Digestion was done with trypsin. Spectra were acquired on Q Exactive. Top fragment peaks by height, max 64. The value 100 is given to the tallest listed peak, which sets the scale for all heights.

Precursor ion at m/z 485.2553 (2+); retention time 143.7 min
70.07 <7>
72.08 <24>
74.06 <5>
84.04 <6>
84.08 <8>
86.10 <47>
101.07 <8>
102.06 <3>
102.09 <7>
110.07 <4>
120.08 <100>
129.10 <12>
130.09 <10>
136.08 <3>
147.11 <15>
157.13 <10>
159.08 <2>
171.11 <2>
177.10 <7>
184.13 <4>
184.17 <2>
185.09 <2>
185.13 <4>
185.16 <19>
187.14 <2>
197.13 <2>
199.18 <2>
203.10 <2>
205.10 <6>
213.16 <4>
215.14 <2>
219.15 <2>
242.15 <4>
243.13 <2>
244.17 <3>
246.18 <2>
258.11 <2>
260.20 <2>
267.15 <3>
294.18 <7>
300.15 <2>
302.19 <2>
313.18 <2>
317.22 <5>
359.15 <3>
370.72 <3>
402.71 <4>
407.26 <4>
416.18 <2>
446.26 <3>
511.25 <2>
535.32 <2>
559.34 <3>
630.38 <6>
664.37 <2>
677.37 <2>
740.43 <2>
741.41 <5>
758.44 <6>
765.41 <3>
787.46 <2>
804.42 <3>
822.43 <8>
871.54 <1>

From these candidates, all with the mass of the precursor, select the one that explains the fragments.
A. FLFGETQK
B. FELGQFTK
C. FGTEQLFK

Pick C, FGTEQLFK.

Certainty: near certain, 99%
Assigned peaks: y1 147.11 | y2 294.18 | y3 407.26 | y4 535.32 | y5 664.37 | y6 765.41 | y7 822.43 | b2 205.10 | y1-H2O 129.10 | y1-NH3 130.09 | y7-H2O 804.42 | y7-H2O++ 402.71 | a2 177.10 | internal GT 159.08 | internal QL 242.15 | internal EQ 258.11 | internal TEQ 359.15 | internal GTEQ 416.18 | imm. T 74.06 | imm. E-H2O 84.04 | imm. K-NH3 84.08 | imm. L/I 86.10 | imm. Q 101.07 | imm. E 102.06 | imm. F 120.08
Likely co-fragmented peptide: VLQALEGLK, charge 2, m/z 485.80; its peaks: b2 213.16 | y2 260.20 | y3 317.22 | y4 446.26 | y5 559.34 | y6 630.38 | y7 758.44